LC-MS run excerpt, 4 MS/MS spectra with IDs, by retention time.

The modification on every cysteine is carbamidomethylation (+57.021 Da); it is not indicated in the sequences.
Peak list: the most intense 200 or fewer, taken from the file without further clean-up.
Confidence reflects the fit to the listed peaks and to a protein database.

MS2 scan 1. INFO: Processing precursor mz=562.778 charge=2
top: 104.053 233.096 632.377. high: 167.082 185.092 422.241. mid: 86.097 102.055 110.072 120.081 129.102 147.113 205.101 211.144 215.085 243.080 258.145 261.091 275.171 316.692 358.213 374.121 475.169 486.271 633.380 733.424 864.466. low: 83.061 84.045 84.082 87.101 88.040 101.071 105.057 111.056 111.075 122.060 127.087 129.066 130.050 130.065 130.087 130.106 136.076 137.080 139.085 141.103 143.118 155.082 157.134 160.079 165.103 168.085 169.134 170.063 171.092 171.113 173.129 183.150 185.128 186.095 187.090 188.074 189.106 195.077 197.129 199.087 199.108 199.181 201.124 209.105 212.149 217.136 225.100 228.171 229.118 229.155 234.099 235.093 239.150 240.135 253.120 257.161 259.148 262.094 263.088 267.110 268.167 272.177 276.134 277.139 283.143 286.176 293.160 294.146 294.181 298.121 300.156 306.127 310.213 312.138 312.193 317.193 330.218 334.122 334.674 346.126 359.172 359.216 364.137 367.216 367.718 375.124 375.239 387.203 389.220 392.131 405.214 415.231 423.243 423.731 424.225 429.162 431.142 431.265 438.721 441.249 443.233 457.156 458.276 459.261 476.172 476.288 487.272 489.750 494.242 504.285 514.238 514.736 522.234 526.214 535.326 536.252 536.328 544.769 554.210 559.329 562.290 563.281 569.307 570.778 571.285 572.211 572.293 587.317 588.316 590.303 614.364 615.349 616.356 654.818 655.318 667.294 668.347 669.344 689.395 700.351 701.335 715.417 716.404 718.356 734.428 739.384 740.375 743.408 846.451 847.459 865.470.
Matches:
1. EMMTPLFQK (0.99)
Order taken from the database: E1-M2
Peak annotations:
m/z 147.113: y1 +K
m/z 275.171: y2 +Q
m/z 422.241: y3 +F
m/z 535.326: y4 +L
m/z 268.167: y4++
m/z 632.377: y5 +P
m/z 316.692: y5++
m/z 733.424: y6 +T
m/z 367.216: y6++
m/z 864.466: y7 +M
m/z 261.091: b2 +EM
m/z 392.131: b3 +M
m/z 129.102: y1-H2O
m/z 130.087: y1-NH3
m/z 257.161: y2-H2O
m/z 258.145: y2-NH3
m/z 405.214: y3-NH3
m/z 615.349: y5-NH3
m/z 715.417: y6-H2O
m/z 716.404: y6-NH3
m/z 358.213: y6-H2O++
m/z 846.451: y7-H2O
m/z 423.731: y7-H2O++
m/z 424.225: y7-NH3++
m/z 243.080: b2-H2O
m/z 374.121: b3-H2O
m/z 475.169: b4-H2O
m/z 102.055: a1
m/z 233.096: a2
m/z 364.137: a3
m/z 171.113: internal TP-CO
m/z 183.150: internal PL-CO
m/z 199.108: internal TP
m/z 211.144: internal PL
m/z 235.093: internal MM-CO
m/z 263.088: internal MM
m/z 276.134: internal FQ
m/z 294.181: internal TPL-H2O
m/z 312.193: internal TPL
m/z 389.220: internal LFQ
m/z 443.233: internal MTPL
m/z 459.261: internal TPLF
m/z 486.271: internal PLFQ
m/z 84.045: Imm-E-H2O
m/z 84.082: Imm-K-NH3
m/z 86.097: Imm-L/I
m/z 101.071: Imm-Q
m/z 104.053: Imm-M
m/z 120.081: Imm-F
m/z 87.101: Imm-L/I isotope
m/z 105.057: Imm-M isotope
m/z 212.149: internal PL isotope
m/z 234.099: a2 isotope
m/z 259.148: y2-NH3 isotope
m/z 262.094: b2 isotope
m/z 277.139: internal FQ isotope
m/z 317.193: y5++ isotope
m/z 367.718: y6++ isotope
m/z 375.124: b3-H2O isotope
m/z 423.243: y3 isotope
m/z 476.172: b4-H2O isotope
m/z 487.272: internal PLFQ isotope
m/z 536.328: y4 isotope
m/z 616.356: y5-NH3 isotope
m/z 633.380: y5 isotope
m/z 734.428: y6 isotope
m/z 847.459: y7-H2O isotope
m/z 865.470: y7 isotope

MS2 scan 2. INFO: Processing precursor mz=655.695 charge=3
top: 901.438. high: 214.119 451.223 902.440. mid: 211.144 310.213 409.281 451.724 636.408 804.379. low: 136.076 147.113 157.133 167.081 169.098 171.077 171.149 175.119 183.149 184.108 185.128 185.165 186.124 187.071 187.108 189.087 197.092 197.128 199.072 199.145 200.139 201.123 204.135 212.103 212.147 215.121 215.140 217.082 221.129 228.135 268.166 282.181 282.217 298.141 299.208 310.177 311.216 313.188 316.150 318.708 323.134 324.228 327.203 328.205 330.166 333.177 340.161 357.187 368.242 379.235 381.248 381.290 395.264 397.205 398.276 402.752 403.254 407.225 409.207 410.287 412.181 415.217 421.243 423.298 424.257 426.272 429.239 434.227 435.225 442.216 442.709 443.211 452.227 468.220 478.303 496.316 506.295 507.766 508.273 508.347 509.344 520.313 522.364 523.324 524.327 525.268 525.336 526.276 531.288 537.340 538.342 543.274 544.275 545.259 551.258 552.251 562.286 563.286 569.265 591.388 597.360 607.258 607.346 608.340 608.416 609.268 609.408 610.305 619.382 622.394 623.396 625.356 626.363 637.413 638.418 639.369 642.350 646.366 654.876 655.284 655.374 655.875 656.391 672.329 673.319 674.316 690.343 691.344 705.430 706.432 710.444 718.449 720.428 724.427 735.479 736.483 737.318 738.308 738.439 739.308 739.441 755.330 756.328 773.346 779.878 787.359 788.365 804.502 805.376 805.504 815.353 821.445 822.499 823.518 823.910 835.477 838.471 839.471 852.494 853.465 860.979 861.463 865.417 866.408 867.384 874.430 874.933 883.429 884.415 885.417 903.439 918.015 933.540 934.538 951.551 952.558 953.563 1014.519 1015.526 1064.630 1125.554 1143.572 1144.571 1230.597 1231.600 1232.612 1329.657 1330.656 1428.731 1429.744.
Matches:
1. VNIPLVVSEIPNQQTGEK (0.99)
Order taken from the database: V1-N2, G16-E17
Peak annotations:
m/z 147.113: y1 +K
m/z 333.177: y3 +GE
m/z 434.227: y4 +T
m/z 562.286: y5 +Q
m/z 690.343: y6 +Q
m/z 804.379: y7 +N
m/z 901.438: y8 +P
m/z 451.223: y8++
m/z 1014.519: y9 +I
m/z 507.766: y9++
m/z 1143.572: y10 +E
m/z 1230.597: y11 +S
m/z 1329.657: y12 +V
m/z 1428.731: y13 +V
m/z 214.119: b2 +VN
m/z 327.203: b3 +I
m/z 424.257: b4 +P
m/z 537.340: b5 +L
m/z 636.408: b6 +V
m/z 735.479: b7 +V
m/z 822.499: b8 +S
m/z 951.551: b9 +E
m/z 1064.630: b10 +I
m/z 316.150: y3-NH3
m/z 544.275: y5-H2O
m/z 545.259: y5-NH3
m/z 672.329: y6-H2O
m/z 673.319: y6-NH3
m/z 787.359: y7-NH3
m/z 883.429: y8-H2O
m/z 884.415: y8-NH3
m/z 442.216: y8-H2O++
m/z 442.709: y8-NH3++
m/z 1125.554: y10-H2O
m/z 197.092: b2-NH3
m/z 310.177: b3-NH3
m/z 407.225: b4-NH3
m/z 520.313: b5-NH3
m/z 619.382: b6-NH3
m/z 718.449: b7-NH3
m/z 804.502: b8-H2O
m/z 933.540: b9-H2O
m/z 186.124: a2
m/z 299.208: a3
m/z 509.344: a5
m/z 608.416: a6
m/z 169.098: internal VS-H2O
m/z 171.149: internal VV-CO
m/z 183.149: internal IP-CO
m/z 184.108: internal PN-CO
m/z 187.071: internal GE
m/z 187.108: internal VS
m/z 189.087: internal SE-CO
m/z 199.072: internal SE-H2O
m/z 199.145: internal VV
m/z 200.139: internal NI-CO
m/z 211.144: internal IP
m/z 212.103: internal PN
m/z 217.082: internal SE
m/z 228.135: internal NI
m/z 310.213: internal PLV
m/z 324.228: internal IPL
m/z 330.166: internal SEI
m/z 340.161: internal PNQ
m/z 409.281: internal PLVV
m/z 415.217: internal VVSE
m/z 423.298: internal IPLV
m/z 429.239: internal VSEI
m/z 468.220: internal PNQQ
m/z 496.316: internal PLVVS
m/z 569.265: internal PNQQT
m/z 625.356: internal PLVVSE
m/z 212.147: internal IP isotope
m/z 215.121: b2 isotope
m/z 311.216: internal PLV isotope
m/z 328.205: b3 isotope
m/z 410.287: internal PLVV isotope
m/z 435.225: y4 isotope
m/z 443.211: y8-NH3++ isotope
m/z 451.724: y8++ isotope
m/z 452.227: y8++ 2nd isotope
m/z 538.342: b5 isotope
m/z 563.286: y5 isotope
m/z 626.363: internal PLVVSE isotope
m/z 637.413: b6 isotope
m/z 638.418: b6 2nd isotope
m/z 674.316: y6-NH3 isotope
m/z 691.344: y6 isotope
m/z 736.483: b7 isotope
m/z 788.365: y7-NH3 isotope
m/z 805.376: y7 isotope
m/z 805.504: b8-H2O isotope
m/z 885.417: y8-NH3 isotope
m/z 902.440: y8 isotope
m/z 903.439: y8 2nd isotope
m/z 934.538: b9-H2O isotope
m/z 952.558: b9 isotope
m/z 953.563: b9 2nd isotope
m/z 1015.526: y9 isotope
m/z 1144.571: y10 isotope
m/z 1231.600: y11 isotope
m/z 1232.612: y11 2nd isotope
m/z 1330.656: y12 isotope
m/z 1429.744: y13 isotope

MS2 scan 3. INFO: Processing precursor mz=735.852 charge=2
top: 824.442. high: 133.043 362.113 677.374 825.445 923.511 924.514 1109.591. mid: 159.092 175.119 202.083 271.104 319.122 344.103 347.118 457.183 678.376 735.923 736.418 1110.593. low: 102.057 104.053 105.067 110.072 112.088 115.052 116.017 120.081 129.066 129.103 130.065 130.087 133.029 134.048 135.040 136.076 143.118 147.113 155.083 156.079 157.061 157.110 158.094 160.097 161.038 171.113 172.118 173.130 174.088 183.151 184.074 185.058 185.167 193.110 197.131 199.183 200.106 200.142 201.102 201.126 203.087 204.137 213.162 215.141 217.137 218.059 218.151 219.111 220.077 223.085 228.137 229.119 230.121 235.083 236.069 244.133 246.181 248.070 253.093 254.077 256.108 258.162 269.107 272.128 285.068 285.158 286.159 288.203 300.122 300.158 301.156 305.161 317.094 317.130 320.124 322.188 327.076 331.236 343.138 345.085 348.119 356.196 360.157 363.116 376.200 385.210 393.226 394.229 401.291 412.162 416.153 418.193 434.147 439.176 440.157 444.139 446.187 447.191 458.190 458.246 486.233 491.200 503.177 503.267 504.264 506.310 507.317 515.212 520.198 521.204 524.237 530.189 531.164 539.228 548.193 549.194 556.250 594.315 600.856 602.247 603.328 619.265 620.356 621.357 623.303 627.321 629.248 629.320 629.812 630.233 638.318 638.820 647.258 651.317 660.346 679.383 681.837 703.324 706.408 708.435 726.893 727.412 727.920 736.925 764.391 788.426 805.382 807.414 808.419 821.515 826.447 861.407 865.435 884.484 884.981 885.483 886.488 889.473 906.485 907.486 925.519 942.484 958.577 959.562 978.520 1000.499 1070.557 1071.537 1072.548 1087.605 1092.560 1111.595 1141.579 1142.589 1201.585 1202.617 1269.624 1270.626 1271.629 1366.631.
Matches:
1. NSCWVFGNLAFR (0.99)
Order taken from the database: N1-S2
Peak annotations:
m/z 175.119: y1 +R
m/z 322.188: y2 +F
m/z 393.226: y3 +A
m/z 506.310: y4 +L
m/z 620.356: y5 +N
m/z 677.374: y6 +G
m/z 824.442: y7 +F
m/z 923.511: y8 +V
m/z 1109.591: y9 +W
m/z 1269.624: y10 +C
m/z 202.083: b2 +NS
m/z 362.113: b3 +C
m/z 548.193: b4 +W
m/z 647.258: b5 +V
m/z 157.110: y1-H2O
m/z 158.094: y1-NH3
m/z 305.161: y2-NH3
m/z 376.200: y3-NH3
m/z 603.328: y5-NH3
m/z 660.346: y6-NH3
m/z 807.414: y7-NH3
m/z 906.485: y8-NH3
m/z 1092.560: y9-NH3
m/z 184.074: b2-H2O
m/z 185.058: b2-NH3
m/z 344.103: b3-H2O
m/z 345.085: b3-NH3
m/z 531.164: b4-NH3
m/z 629.248: b5-H2O
m/z 630.233: b5-NH3
m/z 174.088: a2
m/z 520.198: a4
m/z 619.265: a5
m/z 200.142: internal NL-CO
m/z 219.111: internal AF
m/z 220.077: internal SC-CO
m/z 228.137: internal NL
m/z 248.070: internal SC
m/z 258.162: internal WV-CO
m/z 285.158: internal GNL
m/z 286.159: internal WV
m/z 319.122: internal CW-CO
m/z 347.118: internal CW
m/z 356.196: internal GNLA
m/z 434.147: internal SCW
m/z 446.187: internal CWV
m/z 112.088: Imm-R-NH3
m/z 120.081: Imm-F
m/z 133.043: Imm-C(cam)
m/z 159.092: Imm-W
m/z 134.048: Imm-C(cam) isotope
m/z 160.097: Imm-W isotope
m/z 203.087: b2 isotope
m/z 320.124: internal CW-CO isotope
m/z 348.119: internal CW isotope
m/z 363.116: b3 isotope
m/z 394.229: y3 isotope
m/z 447.191: internal CWV isotope
m/z 507.317: y4 isotope
m/z 521.204: a4 isotope
m/z 549.194: b4 isotope
m/z 621.357: y5 isotope
m/z 678.376: y6 isotope
m/z 679.383: y6 2nd isotope
m/z 808.419: y7-NH3 isotope
m/z 825.445: y7 isotope
m/z 826.447: y7 2nd isotope
m/z 907.486: y8-NH3 isotope
m/z 924.514: y8 isotope
m/z 925.519: y8 2nd isotope
m/z 1110.593: y9 isotope
m/z 1111.595: y9 2nd isotope
m/z 1270.626: y10 isotope
m/z 1271.629: y10 2nd isotope

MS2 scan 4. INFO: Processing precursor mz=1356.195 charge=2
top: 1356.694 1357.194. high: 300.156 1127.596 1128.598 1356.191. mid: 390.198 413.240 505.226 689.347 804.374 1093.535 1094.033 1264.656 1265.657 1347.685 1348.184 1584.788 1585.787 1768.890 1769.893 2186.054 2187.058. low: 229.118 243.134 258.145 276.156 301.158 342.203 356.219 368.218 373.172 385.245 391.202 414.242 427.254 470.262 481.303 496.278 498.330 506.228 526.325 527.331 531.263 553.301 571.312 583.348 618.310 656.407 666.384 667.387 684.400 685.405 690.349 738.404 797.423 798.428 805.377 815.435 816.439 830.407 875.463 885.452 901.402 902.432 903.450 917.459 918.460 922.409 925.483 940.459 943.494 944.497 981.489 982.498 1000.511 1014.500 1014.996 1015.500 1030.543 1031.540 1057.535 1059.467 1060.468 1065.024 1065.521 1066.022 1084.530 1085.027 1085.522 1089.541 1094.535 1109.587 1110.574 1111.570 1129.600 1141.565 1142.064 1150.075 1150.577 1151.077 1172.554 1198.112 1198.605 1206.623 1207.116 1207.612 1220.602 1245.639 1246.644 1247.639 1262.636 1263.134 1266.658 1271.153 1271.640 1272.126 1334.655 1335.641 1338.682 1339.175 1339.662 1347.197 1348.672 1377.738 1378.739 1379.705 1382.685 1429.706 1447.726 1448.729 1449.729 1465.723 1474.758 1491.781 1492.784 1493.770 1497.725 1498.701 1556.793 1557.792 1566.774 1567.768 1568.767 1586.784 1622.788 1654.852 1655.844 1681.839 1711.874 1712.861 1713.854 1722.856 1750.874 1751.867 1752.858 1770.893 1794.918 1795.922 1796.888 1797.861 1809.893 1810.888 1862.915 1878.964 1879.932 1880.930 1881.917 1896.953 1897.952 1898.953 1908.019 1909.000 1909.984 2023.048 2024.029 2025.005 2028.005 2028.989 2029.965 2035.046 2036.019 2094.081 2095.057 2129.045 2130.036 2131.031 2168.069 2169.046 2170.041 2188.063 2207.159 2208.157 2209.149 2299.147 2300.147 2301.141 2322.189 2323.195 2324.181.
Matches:
1. AVELLGTMQGGYNIHPLIDALDNEK (0.99)
Order taken from the database: A1-V2, E24-K25
Peak annotations:
m/z 276.156: y2 +EK
m/z 390.198: y3 +N
m/z 505.226: y4 +D
m/z 618.310: y5 +L
m/z 689.347: y6 +A
m/z 804.374: y7 +D
m/z 917.459: y8 +I
m/z 1030.543: y9 +L
m/z 1127.596: y10 +P
m/z 1264.656: y11 +H
m/z 1377.738: y12 +I
m/z 1491.781: y13 +N
m/z 1654.852: y14 +Y
m/z 1711.874: y15 +G
m/z 1768.890: y16 +G
m/z 1896.953: y17 +Q
m/z 2028.005: y18 +M
m/z 1014.500: y18++
m/z 2129.045: y19 +T
m/z 1065.024: y19++
m/z 2186.054: y20 +G
m/z 1093.535: y20++
m/z 2299.147: y21 +L
m/z 1150.075: y21++
m/z 1206.623: y22++ +L
m/z 1271.153: y23++ +E
m/z 300.156: b3 +AVE
m/z 413.240: b4 +L
m/z 526.325: b5 +L
m/z 583.348: b6 +G
m/z 684.400: b7 +T
m/z 815.435: b8 +M
m/z 943.494: b9 +Q
m/z 1000.511: b10 +G
m/z 1057.535: b11 +G
m/z 1220.602: b12 +Y
m/z 1334.655: b13 +N
m/z 1447.726: b14 +I
m/z 1584.788: b15 +H
m/z 1681.839: b16 +P
m/z 1794.918: b17 +L
m/z 1908.019: b18 +I
m/z 2023.048: b19 +D
m/z 2094.081: b20 +A
m/z 2207.159: b21 +L
m/z 2322.189: b22 +D
m/z 258.145: y2-H2O
m/z 373.172: y3-NH3
m/z 1109.587: y10-H2O
m/z 1110.574: y10-NH3
m/z 1246.644: y11-H2O
m/z 1474.758: y13-NH3
m/z 1750.874: y16-H2O
m/z 1751.867: y16-NH3
m/z 1879.932: y17-NH3
m/z 940.459: y17-NH3++
m/z 2168.069: y20-H2O
m/z 2169.046: y20-NH3
m/z 1084.530: y20-H2O++
m/z 1085.027: y20-NH3++
m/z 1141.565: y21-NH3++
m/z 1198.112: y22-NH3++
m/z 1262.636: y23-NH3++
m/z 666.384: b7-H2O
m/z 797.423: b8-H2O
m/z 925.483: b9-H2O
m/z 1429.706: b14-H2O
m/z 1566.774: b15-H2O
m/z 1567.768: b15-NH3
m/z 385.245: a4
m/z 498.330: a5
m/z 656.407: a7
m/z 1556.793: a15
m/z 1347.197: parent-H2O++
m/z 1347.685: parent-NH3++
m/z 1356.191: parent++
m/z 229.118: internal VE
m/z 243.134: internal EL
m/z 342.203: internal VEL
m/z 356.219: internal ELL
m/z 391.202: internal YNI
m/z 301.158: b3 isotope
m/z 414.242: b4 isotope
m/z 506.228: y4 isotope
m/z 527.331: b5 isotope
m/z 667.387: b7-H2O isotope
m/z 685.405: b7 isotope
m/z 690.349: y6 isotope
m/z 798.428: b8-H2O isotope
m/z 805.377: y7 isotope
m/z 816.439: b8 isotope
m/z 918.460: y8 isotope
m/z 944.497: b9 isotope
m/z 1014.996: y18++ isotope
m/z 1015.500: y18++ 2nd isotope
m/z 1031.540: y9 isotope
m/z 1065.521: y19++ isotope
m/z 1066.022: y19++ 2nd isotope
m/z 1085.522: y20-NH3++ isotope
m/z 1094.033: y20++ isotope
m/z 1094.535: y20++ 2nd isotope
m/z 1111.570: y10-NH3 isotope
m/z 1128.598: y10 isotope
m/z 1129.600: y10 2nd isotope
m/z 1142.064: y21-NH3++ isotope
m/z 1150.577: y21++ isotope
m/z 1151.077: y21++ 2nd isotope
m/z 1198.605: y22-NH3++ isotope
m/z 1207.116: y22++ isotope
m/z 1207.612: y22++ 2nd isotope
m/z 1247.639: y11-H2O isotope
m/z 1263.134: y23-NH3++ isotope
m/z 1265.657: y11 isotope
m/z 1266.658: y11 2nd isotope
m/z 1271.640: y23++ isotope
m/z 1272.126: y23++ 2nd isotope
m/z 1335.641: b13 isotope
m/z 1348.184: parent-NH3++ isotope
m/z 1348.672: parent-NH3++ 2nd isotope
m/z 1356.694: parent++ isotope
m/z 1357.194: parent++ 2nd isotope
m/z 1378.739: y12 isotope
m/z 1448.729: b14 isotope
m/z 1449.729: b14 2nd isotope
m/z 1492.784: y13 isotope
m/z 1493.770: y13 2nd isotope
m/z 1557.792: a15 isotope
m/z 1568.767: b15-NH3 isotope
m/z 1585.787: b15 isotope
m/z 1586.784: b15 2nd isotope
m/z 1655.844: y14 isotope
m/z 1712.861: y15 isotope
m/z 1713.854: y15 2nd isotope
m/z 1752.858: y16-NH3 isotope
m/z 1769.893: y16 isotope
m/z 1770.893: y16 2nd isotope
m/z 1795.922: b17 isotope
m/z 1880.930: y17-NH3 isotope
m/z 1881.917: y17-NH3 2nd isotope
m/z 1897.952: y17 isotope
m/z 1898.953: y17 2nd isotope
m/z 1909.000: b18 isotope
m/z 1909.984: b18 2nd isotope
m/z 2024.029: b19 isotope
m/z 2025.005: b19 2nd isotope
m/z 2028.989: y18 isotope
m/z 2029.965: y18 2nd isotope
m/z 2095.057: b20 isotope
m/z 2130.036: y19 isotope
m/z 2131.031: y19 2nd isotope
m/z 2170.041: y20-NH3 isotope
m/z 2187.058: y20 isotope
m/z 2188.063: y20 2nd isotope
m/z 2208.157: b21 isotope
m/z 2209.149: b21 2nd isotope
m/z 2300.147: y21 isotope
m/z 2301.141: y21 2nd isotope
m/z 2323.195: b22 isotope
m/z 2324.181: b22 2nd isotope

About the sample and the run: This one is from Photorhabdus laumondii. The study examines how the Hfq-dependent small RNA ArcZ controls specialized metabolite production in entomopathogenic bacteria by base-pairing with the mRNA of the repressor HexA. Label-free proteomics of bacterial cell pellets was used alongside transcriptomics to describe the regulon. Digest: trypsin. Data were collected on Q Exactive.